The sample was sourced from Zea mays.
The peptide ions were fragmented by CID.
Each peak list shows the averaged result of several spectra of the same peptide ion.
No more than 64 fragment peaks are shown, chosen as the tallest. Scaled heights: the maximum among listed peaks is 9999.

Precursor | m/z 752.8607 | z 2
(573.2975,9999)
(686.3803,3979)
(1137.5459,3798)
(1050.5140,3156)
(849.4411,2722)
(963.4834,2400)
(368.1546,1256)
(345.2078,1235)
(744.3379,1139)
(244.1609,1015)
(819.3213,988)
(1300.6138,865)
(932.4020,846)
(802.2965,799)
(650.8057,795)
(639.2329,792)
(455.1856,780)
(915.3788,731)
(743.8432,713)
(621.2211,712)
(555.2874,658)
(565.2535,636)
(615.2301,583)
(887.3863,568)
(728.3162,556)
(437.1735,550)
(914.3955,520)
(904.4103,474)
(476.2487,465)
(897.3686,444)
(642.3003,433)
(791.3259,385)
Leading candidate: GFYSSNYLPMTPK
Probability: 99%
Next best: -
Elemental formula: C70H101N15O20S; Explained intensity: 91%; Order not fixed by the main ion series: G1-F2, P12-K13
Fragment matches:
244.16 y2
345.21 y3
368.15 b3
437.17 b4-H2O
455.19 b4
476.25 y4
555.29 y5-H2O
573.30 y5
639.23 b6-NH3
650.81 y11²⁺
686.38 y6
743.84 precursor-H2O²⁺
744.34 precursor-NH3²⁺
791.33 a7
802.30 b7-NH3
819.32 b7
849.44 y7
904.41 a8
914.40 b8-H2O
915.38 b8-NH3
932.40 b8
963.48 y8
1050.51 y9
1137.55 y10
1300.61 y11